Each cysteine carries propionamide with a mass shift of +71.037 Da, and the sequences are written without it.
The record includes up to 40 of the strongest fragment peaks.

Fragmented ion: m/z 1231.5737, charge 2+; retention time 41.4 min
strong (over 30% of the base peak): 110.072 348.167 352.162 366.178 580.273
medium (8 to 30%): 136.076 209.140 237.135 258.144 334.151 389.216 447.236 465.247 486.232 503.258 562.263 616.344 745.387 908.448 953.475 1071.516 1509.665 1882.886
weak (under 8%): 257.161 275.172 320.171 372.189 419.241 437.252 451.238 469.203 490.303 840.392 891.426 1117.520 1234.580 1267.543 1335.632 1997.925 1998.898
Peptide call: EVHVDPYLCTYYYEINNQK
Probability: 99%
PTMs: only the fixed ones; Chemical formula: C112H160N26O35S; Theoretical neutral mass: 2461.1260 Da; Precursor error: +2.8 ppm; Matched intensity: 92%; Bonds covered: 15 of 18; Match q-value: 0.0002; Neutral mass: 2461.133 Da; Order not fixed by the main ion series: E1-V2, P6-Y7, Q18-K19
Ion assignments: 366.178: b3+; 580.273: b5+; 110.072: immonium H; 348.167: b3-H2O+; 352.162: internal-HVD; 562.263: b5-H2O+; 465.247: b4+; 503.258: y4+; 237.135: internal-VH; 1882.886: y14+; 908.448: y7+; 616.344: y5+; 745.387: y6+; 389.216: y3+; 209.140: internal-VH-CO; 1071.516: y8+; 953.475: b8+; 1509.665: y11+; 136.076: immonium Y; 258.144: y2-NH3+; 486.232: y4-NH3+; 447.236: b4-H2O+; 437.252: a4+; 840.392: b7+; 1234.580: y9+; 372.189: y3-NH3+; 1117.520: y17++; 275.172: y2+; 1997.925: y15+; 1335.632: y10+; 257.161: y2-H2O+; 891.426: y7-NH3+

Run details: The proteins underwent trypsin digestion. The instrument used was Q Exactive.